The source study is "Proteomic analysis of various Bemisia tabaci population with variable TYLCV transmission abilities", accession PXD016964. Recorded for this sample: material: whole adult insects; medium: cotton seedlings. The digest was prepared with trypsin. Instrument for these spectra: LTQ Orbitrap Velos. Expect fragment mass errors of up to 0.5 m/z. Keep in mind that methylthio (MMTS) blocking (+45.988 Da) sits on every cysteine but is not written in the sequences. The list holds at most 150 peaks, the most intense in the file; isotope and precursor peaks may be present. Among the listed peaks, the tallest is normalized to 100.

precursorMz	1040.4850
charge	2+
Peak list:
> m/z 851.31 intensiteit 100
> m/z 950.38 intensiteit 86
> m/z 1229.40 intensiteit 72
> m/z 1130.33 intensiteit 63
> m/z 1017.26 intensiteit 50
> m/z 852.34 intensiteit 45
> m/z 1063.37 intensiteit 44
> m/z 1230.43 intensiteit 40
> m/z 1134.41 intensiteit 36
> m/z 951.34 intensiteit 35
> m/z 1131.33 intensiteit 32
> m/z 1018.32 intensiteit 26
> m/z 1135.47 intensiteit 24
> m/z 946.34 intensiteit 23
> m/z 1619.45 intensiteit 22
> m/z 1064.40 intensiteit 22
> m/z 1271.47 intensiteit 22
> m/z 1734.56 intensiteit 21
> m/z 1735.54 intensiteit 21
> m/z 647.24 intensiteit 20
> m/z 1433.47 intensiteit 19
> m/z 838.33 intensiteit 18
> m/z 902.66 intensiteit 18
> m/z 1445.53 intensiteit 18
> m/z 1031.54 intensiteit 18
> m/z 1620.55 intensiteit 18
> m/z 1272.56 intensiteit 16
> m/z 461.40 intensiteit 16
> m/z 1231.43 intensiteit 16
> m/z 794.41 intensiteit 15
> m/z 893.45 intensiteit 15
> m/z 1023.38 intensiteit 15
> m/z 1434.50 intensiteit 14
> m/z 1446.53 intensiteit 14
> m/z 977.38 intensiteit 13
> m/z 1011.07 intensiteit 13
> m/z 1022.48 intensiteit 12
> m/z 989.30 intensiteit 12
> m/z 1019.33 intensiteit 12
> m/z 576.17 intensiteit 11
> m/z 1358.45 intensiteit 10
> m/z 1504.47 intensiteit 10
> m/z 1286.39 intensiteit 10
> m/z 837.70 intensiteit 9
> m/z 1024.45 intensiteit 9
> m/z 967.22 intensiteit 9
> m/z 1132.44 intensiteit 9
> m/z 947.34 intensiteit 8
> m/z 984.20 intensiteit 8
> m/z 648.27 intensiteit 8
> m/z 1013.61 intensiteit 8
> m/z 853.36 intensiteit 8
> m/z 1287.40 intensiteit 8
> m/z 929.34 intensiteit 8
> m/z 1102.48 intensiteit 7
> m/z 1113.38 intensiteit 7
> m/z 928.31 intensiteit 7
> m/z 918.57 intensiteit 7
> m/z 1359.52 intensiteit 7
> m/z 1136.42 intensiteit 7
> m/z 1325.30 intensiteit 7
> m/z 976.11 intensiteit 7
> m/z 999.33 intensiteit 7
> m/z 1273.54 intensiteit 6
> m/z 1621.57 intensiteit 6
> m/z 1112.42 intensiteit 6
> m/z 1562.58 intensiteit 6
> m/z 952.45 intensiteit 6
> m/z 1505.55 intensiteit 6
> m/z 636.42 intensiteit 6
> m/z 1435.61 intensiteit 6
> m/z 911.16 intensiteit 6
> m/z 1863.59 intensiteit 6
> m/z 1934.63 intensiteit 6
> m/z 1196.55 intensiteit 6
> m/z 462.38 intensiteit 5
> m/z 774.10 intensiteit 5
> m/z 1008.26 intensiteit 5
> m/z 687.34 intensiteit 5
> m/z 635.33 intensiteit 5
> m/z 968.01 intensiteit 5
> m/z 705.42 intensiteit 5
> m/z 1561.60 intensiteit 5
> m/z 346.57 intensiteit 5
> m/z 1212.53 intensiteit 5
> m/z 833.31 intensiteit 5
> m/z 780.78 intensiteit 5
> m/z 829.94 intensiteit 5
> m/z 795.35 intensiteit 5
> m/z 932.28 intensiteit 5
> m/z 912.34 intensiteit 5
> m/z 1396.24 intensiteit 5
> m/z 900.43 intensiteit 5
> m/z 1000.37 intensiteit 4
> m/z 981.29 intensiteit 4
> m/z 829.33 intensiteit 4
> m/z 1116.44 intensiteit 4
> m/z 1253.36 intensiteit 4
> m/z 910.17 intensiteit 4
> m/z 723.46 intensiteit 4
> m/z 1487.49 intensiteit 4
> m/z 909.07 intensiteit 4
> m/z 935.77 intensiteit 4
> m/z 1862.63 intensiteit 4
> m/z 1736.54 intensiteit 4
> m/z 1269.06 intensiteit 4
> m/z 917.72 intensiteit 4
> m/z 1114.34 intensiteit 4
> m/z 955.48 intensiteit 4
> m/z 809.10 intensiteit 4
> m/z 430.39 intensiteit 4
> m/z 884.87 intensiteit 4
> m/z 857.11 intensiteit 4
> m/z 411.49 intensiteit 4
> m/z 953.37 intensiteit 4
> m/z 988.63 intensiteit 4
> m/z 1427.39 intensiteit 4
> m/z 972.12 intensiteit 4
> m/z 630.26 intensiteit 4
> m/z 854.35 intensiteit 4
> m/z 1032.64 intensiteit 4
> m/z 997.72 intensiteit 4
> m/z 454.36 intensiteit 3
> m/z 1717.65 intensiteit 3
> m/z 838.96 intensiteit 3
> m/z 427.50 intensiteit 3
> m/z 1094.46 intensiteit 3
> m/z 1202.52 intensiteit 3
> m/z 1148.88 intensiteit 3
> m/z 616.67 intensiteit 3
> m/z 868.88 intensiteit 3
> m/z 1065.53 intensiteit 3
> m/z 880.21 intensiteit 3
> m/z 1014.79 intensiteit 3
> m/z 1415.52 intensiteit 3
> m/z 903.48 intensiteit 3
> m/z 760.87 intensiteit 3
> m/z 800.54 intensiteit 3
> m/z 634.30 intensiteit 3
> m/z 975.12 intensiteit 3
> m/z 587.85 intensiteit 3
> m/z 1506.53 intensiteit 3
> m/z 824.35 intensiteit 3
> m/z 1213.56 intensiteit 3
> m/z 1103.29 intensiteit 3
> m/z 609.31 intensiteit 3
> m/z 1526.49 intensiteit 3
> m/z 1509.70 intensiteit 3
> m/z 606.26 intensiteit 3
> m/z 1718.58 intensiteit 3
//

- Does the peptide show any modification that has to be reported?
  No reportable modification.

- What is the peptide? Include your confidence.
  #1 LYENDSSHAIVGFADDQAK (almost certain)

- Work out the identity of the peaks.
  576.17,y5
647.24,y6
648.27,y6 13C
794.41,y7
795.35,y7 13C
809.10,b7
833.31,y8-18
837.70,y16^2
851.31,y8
852.34,y8 13C
893.45,y17-18^2
928.31,b8-18
932.28,y9-18
946.34,b8
947.34,b8 13C
950.38,y9
951.34,y9 13C
989.30,a9
999.33,b9-18
1017.26,b9
1018.32,b9 13C
1031.54,parent-18^2
1063.37,y10
1064.40,y10 13C
1112.42,b10-18
1113.38,b10-17
1114.34,b10-17 13C
1116.44,y11-18
1130.33,b10
1131.33,b10 13C
1134.41,y11
1135.47,y11 13C
1229.40,b11
1230.43,b11 13C
1271.47,y12
1272.56,y12 13C
1286.39,b12
1287.40,b12 13C
1358.45,y13
1359.52,y13 13C
1415.52,b13-18
1433.47,b13
1434.50,b13 13C
1445.53,y14
1446.53,y14 13C
1487.49,b14-17
1504.47,b14
1505.55,b14 13C
1619.45,b15
1620.55,b15 13C
1717.65,b16-17
1718.58,b16-17 13C
1734.56,b16
1735.54,b16 13C
1862.63,b17
1863.59,b17 13C

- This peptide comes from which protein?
  VOC domain-containing protein (BEMITA_LOCUS9311, A0A9P0AH41), residues 163 to 181.

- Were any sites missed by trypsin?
  There are none.